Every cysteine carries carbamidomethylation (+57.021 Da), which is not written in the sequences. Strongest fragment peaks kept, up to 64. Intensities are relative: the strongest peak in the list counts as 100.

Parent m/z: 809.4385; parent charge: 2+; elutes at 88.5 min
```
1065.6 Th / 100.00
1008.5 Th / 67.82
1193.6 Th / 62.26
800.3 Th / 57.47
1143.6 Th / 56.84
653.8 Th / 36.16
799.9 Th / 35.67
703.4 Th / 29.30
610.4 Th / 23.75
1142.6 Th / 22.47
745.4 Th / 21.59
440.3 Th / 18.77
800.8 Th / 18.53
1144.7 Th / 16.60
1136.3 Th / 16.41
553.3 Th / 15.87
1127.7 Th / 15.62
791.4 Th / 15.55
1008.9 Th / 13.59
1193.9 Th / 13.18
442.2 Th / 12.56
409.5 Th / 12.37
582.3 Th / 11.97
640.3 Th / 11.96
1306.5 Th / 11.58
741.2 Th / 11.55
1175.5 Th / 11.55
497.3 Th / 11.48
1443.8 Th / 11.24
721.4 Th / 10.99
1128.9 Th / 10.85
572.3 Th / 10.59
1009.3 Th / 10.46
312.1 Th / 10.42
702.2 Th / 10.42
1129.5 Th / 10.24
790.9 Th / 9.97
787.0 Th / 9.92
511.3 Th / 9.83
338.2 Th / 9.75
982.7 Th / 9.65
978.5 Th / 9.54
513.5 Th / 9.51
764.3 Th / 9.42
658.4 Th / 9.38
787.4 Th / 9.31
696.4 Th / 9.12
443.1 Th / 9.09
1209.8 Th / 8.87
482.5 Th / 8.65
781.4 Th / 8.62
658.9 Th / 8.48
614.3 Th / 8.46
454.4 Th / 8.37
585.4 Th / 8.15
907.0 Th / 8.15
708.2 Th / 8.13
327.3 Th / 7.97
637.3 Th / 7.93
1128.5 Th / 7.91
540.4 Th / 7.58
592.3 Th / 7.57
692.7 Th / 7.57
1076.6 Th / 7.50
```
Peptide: IVVIGAGPTGLCAAYR
Confidence: confident, 99%
Modifications: only the fixed ones; Calculated mass: 1616.8708 Da; Precursor mass error: -5.2 ppm; Bond coverage: 10 of 15; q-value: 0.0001; Neutral mass: 1616.862 Da; Stretches of unproven order: I1-V2, P8-L11, C12-A13
Assignments: [(338.2, "y_2"), (409.5, "y_3"), (640.3, "y_5"), (1008.5, "y_9"), (1065.6, "y_10"), (1136.3, "y_11"), (1193.6, "y_12"), (1306.5, "y_13"), (653.8, "y_13++"), (703.4, "y_14++"), (312.1, "b_3"), (482.5, "b_5"), (553.3, "b_6"), (610.4, "b_7"), (978.5, "b_11"), (1209.8, "b_13"), (1443.8, "b_15"), (1175.5, "y_12-H2O"), (592.3, "b_7-H2O"), (454.4, "a_5"), (582.3, "a_7"), (800.3, "precursor-H2O++")]

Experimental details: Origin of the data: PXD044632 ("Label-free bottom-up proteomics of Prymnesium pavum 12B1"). Sample source (organism): Prymnesium parvum. Sample conditions: strain: 12B1; material: lyophilized cell pellet; extract: tryptic peptides (urea/SDS lysate). Protease: trypsin. The fragmentation method was CID, and the measurements were made on Orbitrap Fusion. MS2 resolution: low (0.5 m/z tolerance).